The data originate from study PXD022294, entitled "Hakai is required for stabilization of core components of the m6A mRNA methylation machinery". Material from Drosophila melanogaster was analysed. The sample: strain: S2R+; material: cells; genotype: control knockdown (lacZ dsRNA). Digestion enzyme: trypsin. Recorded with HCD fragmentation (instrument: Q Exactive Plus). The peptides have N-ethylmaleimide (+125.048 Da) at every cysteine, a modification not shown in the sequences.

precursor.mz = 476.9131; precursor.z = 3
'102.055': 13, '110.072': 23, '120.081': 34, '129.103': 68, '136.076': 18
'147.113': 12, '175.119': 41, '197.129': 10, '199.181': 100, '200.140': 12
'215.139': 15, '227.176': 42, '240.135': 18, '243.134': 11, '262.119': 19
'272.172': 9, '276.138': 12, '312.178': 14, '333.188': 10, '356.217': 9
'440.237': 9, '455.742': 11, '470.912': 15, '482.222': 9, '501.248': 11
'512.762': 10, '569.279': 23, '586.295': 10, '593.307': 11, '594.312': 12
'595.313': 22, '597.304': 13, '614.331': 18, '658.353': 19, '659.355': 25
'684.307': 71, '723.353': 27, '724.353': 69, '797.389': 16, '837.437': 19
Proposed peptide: EKFNLLDEQHR
Estimated confidence: 0.99
Could also be: none close
Mods: none | Chemical formula: C62H97N19O20 | Intensity explained: 38% | Backbone bonds with an ion: 9 of 10 | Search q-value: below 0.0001 | Neutral mass: 1427.717 Da
Peak assignments: a1 (102.055), imm H (110.072), imm F (120.081), y1 (175.119), b2-H2O (240.135), y4-H2O++ (276.138), y2 (312.178), y3 (440.237), y7++ (455.742), parent-H2O+++ (470.912), b4-H2O (501.248), y8++ (512.762), y4 (569.279), y9++ (586.295), b5-H2O (614.331), y5 (684.307), y6 (797.389)